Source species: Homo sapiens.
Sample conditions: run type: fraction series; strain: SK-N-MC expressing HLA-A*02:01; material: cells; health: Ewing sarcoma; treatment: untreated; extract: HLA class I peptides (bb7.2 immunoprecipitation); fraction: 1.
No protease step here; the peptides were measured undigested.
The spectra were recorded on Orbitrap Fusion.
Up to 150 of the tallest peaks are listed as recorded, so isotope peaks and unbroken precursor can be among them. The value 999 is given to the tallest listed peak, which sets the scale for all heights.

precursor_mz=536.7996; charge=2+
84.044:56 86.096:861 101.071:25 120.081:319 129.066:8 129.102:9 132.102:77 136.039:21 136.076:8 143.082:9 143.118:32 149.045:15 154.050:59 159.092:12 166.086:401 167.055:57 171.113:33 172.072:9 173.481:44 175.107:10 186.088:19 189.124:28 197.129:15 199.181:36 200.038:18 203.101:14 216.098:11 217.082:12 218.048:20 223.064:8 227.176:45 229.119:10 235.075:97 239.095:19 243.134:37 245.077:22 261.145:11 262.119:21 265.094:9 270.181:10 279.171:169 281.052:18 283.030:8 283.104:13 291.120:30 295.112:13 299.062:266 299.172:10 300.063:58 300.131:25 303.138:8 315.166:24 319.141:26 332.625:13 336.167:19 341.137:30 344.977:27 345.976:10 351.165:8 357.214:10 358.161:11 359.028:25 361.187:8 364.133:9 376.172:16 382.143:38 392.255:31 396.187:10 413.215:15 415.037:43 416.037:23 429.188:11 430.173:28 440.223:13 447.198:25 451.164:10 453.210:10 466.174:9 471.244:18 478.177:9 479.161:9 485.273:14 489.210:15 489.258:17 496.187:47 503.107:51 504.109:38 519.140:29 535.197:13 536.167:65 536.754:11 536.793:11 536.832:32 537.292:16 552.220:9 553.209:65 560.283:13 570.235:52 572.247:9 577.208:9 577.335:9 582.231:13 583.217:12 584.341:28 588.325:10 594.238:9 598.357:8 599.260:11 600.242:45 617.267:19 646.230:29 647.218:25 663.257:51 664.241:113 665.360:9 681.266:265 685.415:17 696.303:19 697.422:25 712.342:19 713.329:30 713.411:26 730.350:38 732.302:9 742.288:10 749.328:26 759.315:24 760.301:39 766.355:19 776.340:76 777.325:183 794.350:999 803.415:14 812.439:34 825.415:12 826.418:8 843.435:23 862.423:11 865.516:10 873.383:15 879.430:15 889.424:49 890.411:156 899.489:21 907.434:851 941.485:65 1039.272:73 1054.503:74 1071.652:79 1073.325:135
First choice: AVVSQVLDEL
Match probability: 99%
Formula: C47H81N11O17 | Precursor mass error: +3.2 ppm | Matched intensity: 17% | Bond coverage: 8 of 9 | Protein match: Charged multivesicular body protein 2a (CHMP2A, O43633) | Residues: 162-171 | Precursor neutral mass: 1071.585 Da | Order not shown by the fragments: A1-V2
What each peak is:
84.044: Imm-E-H2O
86.096: Imm-L/I
101.071: Imm-Q
132.102: y(1)
143.118: a(2)
171.113: b(2)
243.134: y(2)-H2O
261.145: y(2)
270.181: b(3)
357.214: b(4)
358.161: y(3)-H2O
376.172: y(3)
471.244: y(4)-H2O
485.273: b(5)
489.258: y(4)
584.341: b(6)
588.325: y(5)
697.422: b(7)
803.415: y(7)
941.485: b(9)
Further peaks fit a co-eluting peptide: SM[Oxidation]FNGQLLF/2 at m/z 536.76, with y(1) 166.086, b(2) 235.075, y(2) 279.171, b(3) 382.143, y(3) 392.255, b(4) 496.187, b(5) 553.209, y(5) 577.335, b(6) 681.266, b(7) 794.350, b(8) 907.434